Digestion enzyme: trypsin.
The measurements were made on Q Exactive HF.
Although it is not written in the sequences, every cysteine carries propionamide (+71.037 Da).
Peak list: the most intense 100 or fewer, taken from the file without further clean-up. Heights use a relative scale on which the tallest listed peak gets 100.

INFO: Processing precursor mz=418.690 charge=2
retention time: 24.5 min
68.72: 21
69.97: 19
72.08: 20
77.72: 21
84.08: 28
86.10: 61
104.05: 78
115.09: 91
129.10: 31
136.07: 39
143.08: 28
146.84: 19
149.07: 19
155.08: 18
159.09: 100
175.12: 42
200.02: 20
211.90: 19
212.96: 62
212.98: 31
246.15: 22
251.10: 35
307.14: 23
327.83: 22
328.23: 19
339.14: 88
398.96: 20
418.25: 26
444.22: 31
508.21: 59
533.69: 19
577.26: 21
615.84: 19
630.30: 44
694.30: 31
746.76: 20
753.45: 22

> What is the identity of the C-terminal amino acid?
The residue is arginine (R).

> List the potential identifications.
AAWDAM[Oxidation]R [85%] or another sequence or form [15%]

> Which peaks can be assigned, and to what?
104.05 is Imm-M, 115.09 is a2, 143.08 is b2, 159.09 is Imm-W, 175.12 is y1, 339.14 is y5-17(2+), 444.22 is y4-64, 508.21 is y4, 630.30 is y5-64, 694.30 is y5

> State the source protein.
Optic atrophy 3 protein homolog (OPA3, Q05B66), residues 117 to 123.

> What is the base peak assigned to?
Ion: Imm-W. m/z: 159.09. Corresponds to the immonium ion of tryptophan.

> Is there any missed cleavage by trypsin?
Count: 0.

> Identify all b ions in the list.
b2.